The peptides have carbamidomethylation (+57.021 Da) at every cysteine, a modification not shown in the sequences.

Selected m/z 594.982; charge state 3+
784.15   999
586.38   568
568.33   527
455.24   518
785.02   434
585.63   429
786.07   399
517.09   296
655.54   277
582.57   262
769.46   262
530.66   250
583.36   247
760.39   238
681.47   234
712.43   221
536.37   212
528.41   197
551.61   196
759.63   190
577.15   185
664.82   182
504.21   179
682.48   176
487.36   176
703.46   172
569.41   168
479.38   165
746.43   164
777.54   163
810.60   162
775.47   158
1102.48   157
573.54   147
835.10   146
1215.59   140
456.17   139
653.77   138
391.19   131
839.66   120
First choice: LVEADALNM[Oxidation]EIIPNPK - 0.99
PTMs: oxidation on M9
Stretches of unproven order: L1-D5, A6-L7, P13-K16
Fragment matches:
y5+: 568.33
y4+: 455.24
y6+: 681.47
b7+: 712.43
y9++: 536.37
b5+: 528.41
b12++: 664.82
b9++: 487.36
y5+ 13C: 569.41
y8++: 479.38
y7+: 810.60
b10+: 1102.48
b11+: 1215.59
y4+ 13C: 456.17

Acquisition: Taxonomy: Ceratopteris richardii. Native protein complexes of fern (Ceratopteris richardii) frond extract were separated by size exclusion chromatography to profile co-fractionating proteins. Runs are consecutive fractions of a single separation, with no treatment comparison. Sample conditions: run type: fraction series; material: frond extract; extract: native extract, size exclusion chromatography. Digestion was done with trypsin. Tandem mass spectra were obtained on Orbitrap Fusion. MS2 resolution: low (0.5 m/z tolerance).